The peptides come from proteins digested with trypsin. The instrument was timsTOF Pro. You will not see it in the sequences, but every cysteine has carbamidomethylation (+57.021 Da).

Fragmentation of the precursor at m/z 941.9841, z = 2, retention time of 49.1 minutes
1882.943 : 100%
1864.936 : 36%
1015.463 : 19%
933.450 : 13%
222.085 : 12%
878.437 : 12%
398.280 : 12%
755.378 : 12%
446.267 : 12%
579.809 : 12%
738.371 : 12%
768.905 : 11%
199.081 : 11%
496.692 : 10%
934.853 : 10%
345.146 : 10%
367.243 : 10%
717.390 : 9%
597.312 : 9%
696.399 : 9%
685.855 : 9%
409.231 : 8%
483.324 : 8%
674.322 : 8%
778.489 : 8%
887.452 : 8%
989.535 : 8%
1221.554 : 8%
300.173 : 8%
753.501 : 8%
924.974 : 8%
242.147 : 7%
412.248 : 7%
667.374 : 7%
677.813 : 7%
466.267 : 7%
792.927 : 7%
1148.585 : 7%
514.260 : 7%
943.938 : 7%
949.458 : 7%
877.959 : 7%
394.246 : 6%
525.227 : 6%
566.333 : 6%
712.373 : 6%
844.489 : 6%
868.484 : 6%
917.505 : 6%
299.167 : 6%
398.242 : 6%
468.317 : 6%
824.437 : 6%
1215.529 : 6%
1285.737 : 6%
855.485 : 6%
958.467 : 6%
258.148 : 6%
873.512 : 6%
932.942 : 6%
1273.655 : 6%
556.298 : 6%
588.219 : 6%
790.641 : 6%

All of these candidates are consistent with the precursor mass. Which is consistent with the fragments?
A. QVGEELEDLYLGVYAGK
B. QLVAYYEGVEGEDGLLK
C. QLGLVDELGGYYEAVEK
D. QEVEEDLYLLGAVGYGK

QLGLVDELGGYYEAVEK, option C. Matched b and y ions by option: 1 for A, 4 for B, 10 for C and 1 for D.

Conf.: 0.90
Annotation: b2 (242.147), y2-H2O (258.148), b3 (299.167), b4-H2O (394.246), b4 (412.248), y4 (446.267), y12-H2O++ (677.813), y6 (738.371), b7 (755.378), b8 (868.484), y16++ (877.959), prec-NH3++ (933.450), y8 (958.467), y9 (1015.463), prec (1882.943)